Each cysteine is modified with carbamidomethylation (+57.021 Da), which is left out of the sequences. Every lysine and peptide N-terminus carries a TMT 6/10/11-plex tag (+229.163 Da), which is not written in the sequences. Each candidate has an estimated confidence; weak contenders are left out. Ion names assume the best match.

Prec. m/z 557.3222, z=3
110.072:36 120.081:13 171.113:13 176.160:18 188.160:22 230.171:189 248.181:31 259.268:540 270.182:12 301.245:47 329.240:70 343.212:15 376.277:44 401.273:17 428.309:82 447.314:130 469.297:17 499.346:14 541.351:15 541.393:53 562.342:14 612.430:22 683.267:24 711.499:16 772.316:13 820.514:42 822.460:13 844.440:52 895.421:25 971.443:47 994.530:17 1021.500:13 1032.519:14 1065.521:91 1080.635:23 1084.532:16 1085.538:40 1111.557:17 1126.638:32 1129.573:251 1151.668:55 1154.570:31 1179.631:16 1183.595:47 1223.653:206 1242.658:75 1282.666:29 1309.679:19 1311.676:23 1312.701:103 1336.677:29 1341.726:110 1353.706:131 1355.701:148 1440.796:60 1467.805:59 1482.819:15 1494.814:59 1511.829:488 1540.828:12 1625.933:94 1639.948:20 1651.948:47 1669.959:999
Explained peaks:
  376.277 y1 +K
  447.314 y2 +A
  844.440 y5 +PYD[Cation:Na]
  1032.519 y7 +ST
  1129.573 y8 +P
  1242.658 y9 +I
  1341.726 y10 +V
  329.240 b1 +V
  428.309 b2 +V
  541.393 b3 +I
  1223.653 b9
  1111.557 y8-H2O
  301.245 a1
  1669.959 precursor
  683.267 int PSTPYD[Cation:Na]
  230.171 cleaved tag
Peptide: VVIPSTPYDAK with a sodium ion in place of a proton (+21.982 Da) (unlocalised)
Conf.: 90%
Precursor neutral mass: 1668.945 Da

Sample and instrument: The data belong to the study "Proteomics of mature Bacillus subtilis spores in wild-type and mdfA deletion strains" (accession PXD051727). Species sampled: Bacillus subtilis PY79. Sample details: strain: PY79; material: mature spores; extract: high pH reversed-phase peptide fraction; fraction: 5. For digestion, trypsin was used. The instrument in this experiment was Orbitrap Fusion.